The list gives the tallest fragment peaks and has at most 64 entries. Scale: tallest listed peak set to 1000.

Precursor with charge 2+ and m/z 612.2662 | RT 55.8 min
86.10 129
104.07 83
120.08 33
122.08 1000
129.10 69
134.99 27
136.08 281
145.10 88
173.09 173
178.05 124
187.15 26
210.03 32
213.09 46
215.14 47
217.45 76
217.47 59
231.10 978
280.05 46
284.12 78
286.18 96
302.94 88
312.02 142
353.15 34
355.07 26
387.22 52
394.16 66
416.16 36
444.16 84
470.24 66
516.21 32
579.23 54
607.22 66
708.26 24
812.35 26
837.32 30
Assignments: 231.10 (y2 +PD), 394.16 (y3 +Y), 837.32 (y7), 173.09 (b2 +TA), 286.18 (b3 +L), 387.22 (b4 +T), 213.09 (y2-H2O), 607.22 (y5-H2O), 812.35 (b8-H2O), 145.10 (a2), 187.15 (int LT-CO), 215.14 (int LT), 284.12 (int PDA), 444.16 (int PDAC[Carbamidomethyl]), 86.10 (immonium L/I), 136.08 (immonium Y)
Ranked matches:
- TALTPDAC[Carbamidomethyl]YPD | 0.99
PTMs: carbamidomethylation on C8; Molecular formula: C52H78N12O20S; Precursor mass error: +0.2 ppm; Matched intensity: 52%; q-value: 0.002; Protein: Immunoglobulin J chain (JCHAIN, P01591); Organism: Homo sapiens; Precursor neutral mass: 1222.518 Da

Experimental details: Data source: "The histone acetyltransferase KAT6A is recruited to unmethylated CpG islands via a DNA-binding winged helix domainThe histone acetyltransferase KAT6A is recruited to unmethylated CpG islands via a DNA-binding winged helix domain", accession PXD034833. Taxonomy: Homo sapiens. Sample conditions: strain: HEK293; material: cells; extract: FLAG immunoprecipitation. Digestion was done with trypsin. Data were collected with HCD fragmentation on Q Exactive HF.